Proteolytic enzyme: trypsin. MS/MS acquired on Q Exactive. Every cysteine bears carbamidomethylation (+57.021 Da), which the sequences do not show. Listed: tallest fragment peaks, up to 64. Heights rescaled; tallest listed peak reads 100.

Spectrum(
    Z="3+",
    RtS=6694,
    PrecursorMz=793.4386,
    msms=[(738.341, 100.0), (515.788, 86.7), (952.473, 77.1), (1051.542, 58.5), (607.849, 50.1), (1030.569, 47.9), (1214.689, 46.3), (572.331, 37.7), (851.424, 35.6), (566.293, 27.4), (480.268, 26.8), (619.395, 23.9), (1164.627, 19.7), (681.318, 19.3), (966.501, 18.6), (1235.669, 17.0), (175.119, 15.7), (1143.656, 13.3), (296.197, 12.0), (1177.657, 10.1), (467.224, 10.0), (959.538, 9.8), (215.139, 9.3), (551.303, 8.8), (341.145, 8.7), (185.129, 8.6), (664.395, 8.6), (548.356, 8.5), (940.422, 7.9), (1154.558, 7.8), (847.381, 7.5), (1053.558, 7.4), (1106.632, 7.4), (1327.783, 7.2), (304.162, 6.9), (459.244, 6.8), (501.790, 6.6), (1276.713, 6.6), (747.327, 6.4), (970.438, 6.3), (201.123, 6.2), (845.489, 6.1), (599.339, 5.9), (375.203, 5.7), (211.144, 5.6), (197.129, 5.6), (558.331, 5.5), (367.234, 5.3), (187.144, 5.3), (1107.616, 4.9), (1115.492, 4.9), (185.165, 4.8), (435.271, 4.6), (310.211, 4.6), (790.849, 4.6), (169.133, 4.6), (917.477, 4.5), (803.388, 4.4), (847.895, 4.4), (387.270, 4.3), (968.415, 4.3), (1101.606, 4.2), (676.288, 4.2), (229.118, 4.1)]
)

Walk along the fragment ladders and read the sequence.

The precursor's neutral mass is 2377.294 Da, given m/z 793.4386 and charge 3+.

y series from the C-terminal end, starting value H2O + H+ (19.018):
y1 175.119: +156.101 = R
y2 304.162: +129.043 = E
y3 467.224: +163.062 = Y
y4 566.293: +99.069 = V
y5 681.318: +115.025 = D
y6 738.341: +57.023 = G
y7 851.424: +113.083 = L/I
y8 952.473: +101.049 = T
y9 1051.542: +99.069 = V
y10 1164.627: +113.085 = L/I
y11 1235.669: +71.042 = A
Intact peptide (MH+) less the final y ion: 1142.63 = a gap, left open

b series, N-terminal residue first, counted from a proton (1.007):
b2 185.129: +184.122 = perhaps A + L/I (order unknown)
b4 435.271: +250.142 = perhaps H + L/I (order unknown)
b5 548.356: +113.085 = L/I
b6 619.395: +71.039 = A
b8 845.489: +226.094 = perhaps E + P (order unknown)
b9 959.538: +114.049 = N
b10 1030.569: +71.031 = A
b11 1143.656: +113.087 = L/I
b12 1214.689: +71.033 = A
b13 1327.783: +113.094 = L/I

From these steps alone: {184.122}{250.142}LA{226.094}NALALVTLGDVYER. L = Leu or Ile.

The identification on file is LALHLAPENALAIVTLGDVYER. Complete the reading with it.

Gap 184.122 -> LA (184.121)
Gap 250.142 -> LH (250.143)
Gap 226.094 -> PE (226.095)
The peptide's calculated mass is 2377.301 Da.

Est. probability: 0.99
Peaks accounted for: [(175.119, "y1 +R"), (304.162, "y2 +E"), (467.224, "y3 +Y"), (566.293, "y4 +V"), (681.318, "y5 +D"), (738.341, "y6 +G"), (851.424, "y7 +L"), (952.473, "y8 +T"), (1051.542, "y9 +V"), (1164.627, "y10 +I"), (1235.669, "y11 +A"), (185.129, "b2 +LA"), (435.271, "b4 +LH"), (548.356, "b5 +L"), (619.395, "b6 +A"), (845.489, "b8 +PE"), (959.538, "b9 +N"), (480.268, "b9 2+"), (1030.569, "b10 +A"), (515.788, "b10 2+"), (1143.656, "b11 +L"), (572.331, "b11 2+"), (1214.689, "b12 +A"), (607.849, "b12 2+"), (1327.783, "b13 +I"), (664.395, "b13 2+"), (599.339, "b12-NH3 2+"), (187.144, "int. TL-CO"), (197.129, "int. TL-H2O"), (201.123, "int. VT"), (215.139, "int. TL"), (341.145, "int. PEN")]